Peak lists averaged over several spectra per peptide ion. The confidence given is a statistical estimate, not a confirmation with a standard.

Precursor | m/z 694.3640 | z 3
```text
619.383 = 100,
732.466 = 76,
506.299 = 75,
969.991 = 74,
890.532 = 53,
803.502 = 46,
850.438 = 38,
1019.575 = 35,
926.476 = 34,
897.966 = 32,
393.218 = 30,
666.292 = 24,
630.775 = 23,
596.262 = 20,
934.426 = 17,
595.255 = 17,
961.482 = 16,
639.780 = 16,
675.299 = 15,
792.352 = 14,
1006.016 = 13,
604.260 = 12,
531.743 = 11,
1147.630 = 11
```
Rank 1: AASGPDAHNLQESALLIFAR
P(correct): 99%
Modifications: none | Formula: C91H145N27O29 | Calculated monoisotopic mass: 2080.0702 Da | Backbone bonds with an ion: 11 of 19 | Residues the ladder does not order: P5-L10, F18-R20
Peak assignments:
619.383  y5
732.466  y6
506.299  y4
969.991  y18++
890.532  y8
803.502  y7
1019.575  y9
926.476  y17++
897.966  y16++
393.218  y3
666.292  b14-H2O++
630.775  b13-H2O++
596.262  b12++
934.426  b10
961.482  y18-NH3++
639.780  b13++
675.299  b14++
531.743  b11++
1147.630  y10

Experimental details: This one is from Zea mays. Fragmented by CID.